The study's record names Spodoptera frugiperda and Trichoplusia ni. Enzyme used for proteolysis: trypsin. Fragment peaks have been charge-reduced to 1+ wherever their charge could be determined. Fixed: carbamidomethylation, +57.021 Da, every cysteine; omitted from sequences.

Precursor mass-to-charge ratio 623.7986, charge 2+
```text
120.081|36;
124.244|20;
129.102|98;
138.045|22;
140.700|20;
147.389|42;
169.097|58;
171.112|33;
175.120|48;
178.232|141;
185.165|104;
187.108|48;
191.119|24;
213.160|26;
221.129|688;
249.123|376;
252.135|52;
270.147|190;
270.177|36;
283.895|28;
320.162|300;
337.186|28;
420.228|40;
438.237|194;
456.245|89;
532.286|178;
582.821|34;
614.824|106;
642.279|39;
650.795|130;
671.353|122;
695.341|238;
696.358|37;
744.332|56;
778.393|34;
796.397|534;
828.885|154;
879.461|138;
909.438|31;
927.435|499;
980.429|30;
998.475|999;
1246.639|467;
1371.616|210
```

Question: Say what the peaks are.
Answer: 998.48 y9 | 221.13 a2 | 796.40 y7 | 927.44 y8 | 249.12 b2 | 320.16 b3 | 695.34 y6 | 532.29 y5 | 175.12 y1 | 120.08 imm. F | 778.39 y7-H2O | 909.44 y8-H2O

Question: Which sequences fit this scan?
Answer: TFAMTYSQAAR
ID confidence: 0.99

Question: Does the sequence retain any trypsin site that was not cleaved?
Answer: Missed sites: 0.

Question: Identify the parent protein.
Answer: Adenosine deaminase-like protein (LOC113507292, A0A7E5WZS7, Trichoplusia ni), residues 307 to 317.